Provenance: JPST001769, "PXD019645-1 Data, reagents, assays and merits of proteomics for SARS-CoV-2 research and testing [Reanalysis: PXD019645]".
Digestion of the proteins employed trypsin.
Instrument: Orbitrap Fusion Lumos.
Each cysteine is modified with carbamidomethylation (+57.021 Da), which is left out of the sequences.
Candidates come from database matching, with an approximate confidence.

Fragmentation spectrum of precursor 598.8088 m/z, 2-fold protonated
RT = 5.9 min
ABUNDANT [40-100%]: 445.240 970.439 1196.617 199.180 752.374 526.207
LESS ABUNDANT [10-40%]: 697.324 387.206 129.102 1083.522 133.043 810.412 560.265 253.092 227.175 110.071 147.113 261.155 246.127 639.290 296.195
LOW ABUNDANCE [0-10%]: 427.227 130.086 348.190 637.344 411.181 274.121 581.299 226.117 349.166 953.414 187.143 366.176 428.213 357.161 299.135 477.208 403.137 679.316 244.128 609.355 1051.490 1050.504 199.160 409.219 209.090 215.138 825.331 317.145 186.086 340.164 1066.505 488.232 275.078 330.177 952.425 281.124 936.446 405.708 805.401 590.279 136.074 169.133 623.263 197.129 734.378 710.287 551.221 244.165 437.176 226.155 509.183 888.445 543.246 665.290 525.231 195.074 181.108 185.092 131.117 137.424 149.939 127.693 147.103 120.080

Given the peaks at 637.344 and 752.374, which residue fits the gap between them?
gap=115.030; residue=aspartate (D); residue mass=115.027

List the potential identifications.
LLCLHDPSNK
Confidence in the match: 99%
Next best: none

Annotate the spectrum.
147.113 -> y1+ | 261.155 -> y2+ | 348.190 -> y3+ | 445.240 -> y4+ | 560.265 -> y5+ | 697.324 -> y6+ | 349.166 -> y6++ | 810.412 -> y7+ | 405.708 -> y7++ | 970.439 -> y8+ | 1083.522 -> y9+ | 227.175 -> b2+ | 387.206 -> b3+ | 637.344 -> b5+ | 752.374 -> b6+ | 1050.504 -> b9+ | 129.102 -> y1-H2O+ | 130.086 -> y1-NH3+ | 244.128 -> y2-NH3+ | 330.177 -> y3-H2O+ | 427.227 -> y4-H2O+ | 428.213 -> y4-NH3+ | 679.316 -> y6-H2O+ | 340.164 -> y6-H2O++ | 952.425 -> y8-H2O+ | 953.414 -> y8-NH3+ | 477.208 -> y8-NH3++ | 1066.505 -> y9-NH3+ | 199.180 -> a2+ | 609.355 -> a5+ | 185.092 -> int PS | 246.127 -> int LC-CO | 253.092 -> int HD | 274.121 -> int LC | 281.124 -> int PSN-H2O | 299.135 -> int PSN | 366.176 -> int LHD | 411.181 -> int CLH | 437.176 -> int HDPS | 526.207 -> int CLHD | 110.071 -> imm. H | 133.043 -> imm. C(cam)